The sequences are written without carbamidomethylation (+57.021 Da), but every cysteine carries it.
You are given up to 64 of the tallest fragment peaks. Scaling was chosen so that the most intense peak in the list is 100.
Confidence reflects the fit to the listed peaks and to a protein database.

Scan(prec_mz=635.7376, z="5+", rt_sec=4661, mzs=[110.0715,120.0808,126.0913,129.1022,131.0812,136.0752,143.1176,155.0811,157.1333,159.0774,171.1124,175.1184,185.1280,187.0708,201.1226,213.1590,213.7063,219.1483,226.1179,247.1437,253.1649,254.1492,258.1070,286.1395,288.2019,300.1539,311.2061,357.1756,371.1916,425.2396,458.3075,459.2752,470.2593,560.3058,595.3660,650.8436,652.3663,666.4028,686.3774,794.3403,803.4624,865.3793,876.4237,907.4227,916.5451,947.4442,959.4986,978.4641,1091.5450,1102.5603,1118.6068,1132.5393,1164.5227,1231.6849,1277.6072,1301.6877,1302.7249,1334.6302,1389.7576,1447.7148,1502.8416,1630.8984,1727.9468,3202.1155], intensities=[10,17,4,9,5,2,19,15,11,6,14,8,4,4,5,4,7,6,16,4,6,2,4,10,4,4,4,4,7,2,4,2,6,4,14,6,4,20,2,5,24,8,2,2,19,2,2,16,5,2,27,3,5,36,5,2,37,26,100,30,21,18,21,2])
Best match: VADALANAAGHLDDLPGALSALSDLHAHK[+42.0106]LR
Assignment confidence: 0.99
Monoisotopic mass: 3173.6582 Da | Share of listed intensity explained: 80% | Bond coverage: 19 of 30 | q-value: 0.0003 | Residues whose order the peaks leave open: V1-A2, A6-D14, G17-A18, S23-D24
Fragment annotation:
imm H: 110.0715
imm K(ac)-NH3: 126.0913
internal SA-CO: 131.0812
a(2): 143.1176
internal PG: 155.0811
internal AL-CO: 157.1333
internal SA: 159.0774
b(2): 171.1124
y(1): 175.1184
internal AL: 185.1280
internal AD: 187.0708
internal LS: 201.1226
internal PGA: 226.1179
internal ADA: 258.1070
b(3): 286.1395
y(2): 288.2019
internal DAL: 300.1539
b(4): 357.1756
internal ADAL: 371.1916
y(3): 458.3075
b(5): 470.2593
y(4): 595.3660
y(5): 666.4028
y(12)-H2O²⁺: 686.3774
y(6): 803.4624
y(7): 916.5451
y(9): 1118.6068
y(10): 1231.6849
y(11): 1302.7249
b(14): 1334.6302
y(12): 1389.7576
b(15): 1447.7148
y(13): 1502.8416
y(15): 1630.8984
y(16): 1727.9468

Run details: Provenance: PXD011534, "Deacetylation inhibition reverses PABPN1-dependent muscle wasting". The sample analysed here came from Mus musculus. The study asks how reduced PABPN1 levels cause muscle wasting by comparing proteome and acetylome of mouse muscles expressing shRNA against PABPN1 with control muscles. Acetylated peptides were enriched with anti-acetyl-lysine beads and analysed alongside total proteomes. The sample: genotype: PABPN1 knockdown (shRNA); extract: acetyl-lysine peptide enrichment. Proteins were digested with trypsin. The spectra were recorded on Q Exactive.